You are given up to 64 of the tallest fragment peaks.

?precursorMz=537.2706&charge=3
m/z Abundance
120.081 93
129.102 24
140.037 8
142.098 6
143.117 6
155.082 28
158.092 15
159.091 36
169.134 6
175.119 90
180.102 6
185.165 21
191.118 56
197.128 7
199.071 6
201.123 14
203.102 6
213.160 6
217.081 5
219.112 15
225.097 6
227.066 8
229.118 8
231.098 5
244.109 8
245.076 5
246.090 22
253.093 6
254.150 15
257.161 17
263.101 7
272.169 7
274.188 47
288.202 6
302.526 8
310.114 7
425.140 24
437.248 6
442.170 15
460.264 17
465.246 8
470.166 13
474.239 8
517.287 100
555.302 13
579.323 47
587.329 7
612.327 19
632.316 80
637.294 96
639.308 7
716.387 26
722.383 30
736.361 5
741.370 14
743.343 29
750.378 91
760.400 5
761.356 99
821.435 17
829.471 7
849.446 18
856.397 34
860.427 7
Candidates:
- IVDHGDIVEDGWVR (confidence 99%)
Formula: C71H108N20O23; Calculated mass: 1608.7896 Da; Precursor error: +0.2 ppm; Intensity explained: 61%; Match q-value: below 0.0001; Order not fixed by the main ion series: I1-V2, D3-H4, G5-D6
Interpreted peaks: 175.12 [y1], 274.19 [y2], 460.26 [y3], 517.29 [y4], 632.32 [y5], 761.36 [y6], 860.43 [y7], 213.16 [b2], 465.25 [b4], 637.29 [b6], 750.38 [b7], 849.45 [b8], 158.09 [y1-NH3], 257.16 [y2-NH3], 743.34 [y6-H2O], 185.17 [a2], 437.25 [a4], 722.38 [a7], 201.12 [internal DI-CO], 217.08 [internal ED-CO], 225.10 [internal DH-CO], 227.07 [internal ED-H2O], 229.12 [internal DI], 244.11 [internal GW], 245.08 [internal ED], 253.09 [internal DH], 310.11 [internal DHG], 425.14 [internal DHGD], 159.09 [immonium W]
Probably co-isolated: AFDEGPWPR, charge 2, m/z 537.75; its peaks: 219.11 [b2], 272.17 [y2], 555.30 [y4], 612.33 [y5], 741.37 [y6], 856.40 [y7]

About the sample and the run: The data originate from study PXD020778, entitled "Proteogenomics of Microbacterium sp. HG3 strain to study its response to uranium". organism=Microbacterium sp. Proteins were separated by SDS-PAGE, gel bands were excised and digested with trypsin, and peptides were analysed by nanoLC-MS/MS with a 180-min gradient on a Q Exactive HF. The sample: strain: HG3. Proteolysis was carried out with trypsin. Spectra from Q Exactive HF.